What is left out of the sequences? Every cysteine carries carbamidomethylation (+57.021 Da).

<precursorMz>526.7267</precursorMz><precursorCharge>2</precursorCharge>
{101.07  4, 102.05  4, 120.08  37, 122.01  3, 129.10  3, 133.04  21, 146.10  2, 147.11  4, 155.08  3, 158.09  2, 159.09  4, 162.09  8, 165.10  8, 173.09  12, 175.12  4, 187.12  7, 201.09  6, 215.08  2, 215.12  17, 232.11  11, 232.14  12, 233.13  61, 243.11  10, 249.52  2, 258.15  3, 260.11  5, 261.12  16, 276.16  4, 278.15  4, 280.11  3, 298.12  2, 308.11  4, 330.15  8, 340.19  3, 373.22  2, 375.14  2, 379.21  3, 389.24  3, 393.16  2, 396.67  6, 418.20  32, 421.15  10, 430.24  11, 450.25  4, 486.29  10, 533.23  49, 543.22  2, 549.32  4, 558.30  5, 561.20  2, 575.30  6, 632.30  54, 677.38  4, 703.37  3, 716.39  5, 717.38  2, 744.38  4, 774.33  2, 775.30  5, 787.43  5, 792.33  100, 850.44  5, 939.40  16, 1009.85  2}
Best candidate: [Acetyl]-AFCVDGEGR (99%)
PTMs: acetylation on the N-terminus | Elemental formula: C43H65N13O16S | Explained intensity: 71% | Protein's organism: Homo sapiens | Observed mass: 1051.439 Da
Fragment ions:
102.05 → Imm-E
120.08 → Imm-F
133.04 → Imm-C(cam)
158.09 → y1-17
175.12 → y1
232.11 → internal CV-28
232.14 → y2
233.13 → a2
243.11 → b2-18
260.11 → internal CV
261.12 → b2
280.11 → internal FC-28
308.11 → internal FC
393.16 → a3
396.67 → y7^2+
418.20 → y4
421.15 → b3
533.23 → y5
632.30 → y6
775.30 → y7-17
792.33 → y7
939.40 → y8

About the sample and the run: Sample organism: Homo sapiens. Protein digestion was performed with trypsin. Frag. method: HCD.